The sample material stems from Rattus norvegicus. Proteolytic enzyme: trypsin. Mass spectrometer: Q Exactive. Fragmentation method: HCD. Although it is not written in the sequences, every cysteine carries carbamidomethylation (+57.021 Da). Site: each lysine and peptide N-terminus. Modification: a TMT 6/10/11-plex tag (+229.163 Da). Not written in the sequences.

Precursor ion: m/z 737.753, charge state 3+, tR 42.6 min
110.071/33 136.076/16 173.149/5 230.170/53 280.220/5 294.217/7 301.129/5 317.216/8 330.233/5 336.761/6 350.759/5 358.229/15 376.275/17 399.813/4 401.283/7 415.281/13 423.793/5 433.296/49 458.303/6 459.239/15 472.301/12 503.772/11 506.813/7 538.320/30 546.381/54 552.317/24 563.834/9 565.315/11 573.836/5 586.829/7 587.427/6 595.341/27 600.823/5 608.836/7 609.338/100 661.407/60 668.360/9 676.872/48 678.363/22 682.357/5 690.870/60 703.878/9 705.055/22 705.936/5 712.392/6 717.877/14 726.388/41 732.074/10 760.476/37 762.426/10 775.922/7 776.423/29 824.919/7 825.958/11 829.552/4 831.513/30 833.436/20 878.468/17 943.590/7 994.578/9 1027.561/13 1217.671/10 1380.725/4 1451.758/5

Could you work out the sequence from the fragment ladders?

Precursor (3+) at m/z 737.753: neutral mass 2210.237 Da.

y-ion ladder, read starting at the C-terminus, from H2O plus a proton (19.018):
y1 376.275: +357.257 = K(+229.16)
y2 433.296: +57.021 = G
y3 546.381: +113.085 = L/I
y4 661.407: +115.026 = D
y5 760.476: +99.069 = V
y6 831.513: +71.037 = A
y7 994.578: +163.065 = Y
Step from the final y ion to the whole peptide (MH+): 1216.67 = an unread stretch

Starting from a proton (1.007), the b series reads from the N-terminus:
b1 587.427: +586.420 = K(+229.16) with the terminal +229.16
b3 829.552: +242.125 = maybe E + L/I; order not shown
b4 943.590: +114.038 = N
b6 1217.671: +274.081 = maybe C(+57.02) + N; order not shown
b7 1380.725: +163.054 = Y
b8 1451.758: +71.033 = A

That gives K[gap 242.125]N[gap 274.081]YAVDLGK; these steps do not settle the rest. Any L could be I.

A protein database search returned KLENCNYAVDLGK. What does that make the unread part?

LE accounts for the 242.125 gap (calc. 242.127).
C[Carbamidomethyl]N accounts for the 274.081 gap (calc. 274.074).
The whole peptide comes to 2210.234 Da, against 2210.237 measured.

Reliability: 99%
Peaks accounted for: b6++ 609.338; b7++ 690.870; y4 661.407; y3 546.381; cleaved tag 230.170; y2 433.296; b8++ 726.388; y5 760.476; y6 831.513; b5++ 552.317; b10++ 833.436; y1 376.275; imm Y 136.076; b8-NH3++ 717.877; b3++ 415.281; b4++ 472.301; b6 1217.671; precursor-NH3+++ 732.074; y7 994.578; b1++ 294.217; b10-NH3++ 824.919; b4 943.590; b9++ 775.922; b1 587.427; b7-NH3++ 682.357; b6-NH3++ 600.823; b8 1451.758; b2++ 350.759; b3 829.552; b7 1380.725